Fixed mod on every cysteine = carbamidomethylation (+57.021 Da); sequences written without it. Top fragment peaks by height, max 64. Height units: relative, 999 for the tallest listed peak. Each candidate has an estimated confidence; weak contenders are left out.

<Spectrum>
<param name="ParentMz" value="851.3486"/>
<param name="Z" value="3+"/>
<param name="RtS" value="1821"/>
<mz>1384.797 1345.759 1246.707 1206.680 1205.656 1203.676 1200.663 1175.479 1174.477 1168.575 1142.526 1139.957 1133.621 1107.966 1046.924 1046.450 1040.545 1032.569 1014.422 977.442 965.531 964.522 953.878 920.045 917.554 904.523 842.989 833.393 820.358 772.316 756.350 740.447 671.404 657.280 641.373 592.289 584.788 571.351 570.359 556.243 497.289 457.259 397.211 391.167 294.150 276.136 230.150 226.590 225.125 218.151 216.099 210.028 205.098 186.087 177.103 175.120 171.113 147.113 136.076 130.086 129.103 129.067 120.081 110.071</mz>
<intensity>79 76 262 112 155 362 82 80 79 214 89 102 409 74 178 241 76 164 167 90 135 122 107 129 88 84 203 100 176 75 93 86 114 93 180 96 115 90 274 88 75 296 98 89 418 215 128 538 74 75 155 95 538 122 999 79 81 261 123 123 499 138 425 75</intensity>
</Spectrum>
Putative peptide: GFAGQGQEDCHCTQGVYTFDM[+15.9949]K [probable]
Calculated mass: 2551.0202 Da
Mass error: +1.5 ppm
Share of listed intensity explained: 39%
Bonds covered: 7 of 21
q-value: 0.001
Stretches of unproven order: G1-F2, G4-Q7, E8-V16, Y17-T18, F19-D20
Fragment matches: a2 (177.103), b2 (205.098), y1-H2O (129.103), imm F (120.081), y2 (294.150), y1 (147.113), b3 (276.136), y6 (820.358), y2-CH4SO (230.150), y1-NH3 (130.086), imm Y (136.076), y15^2 (953.878), y3-H2O (391.167), y4 (556.243), y20^2 (1174.477), imm H (110.071)

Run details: Source organism: Arabidopsis thaliana. The sample: strain: Col-0; genotype: wild type; treatment: 15N metabolic labelling. Proteins were digested with trypsin. Acquisition details: instrument Orbitrap Exploris 240, fragmentation HCD.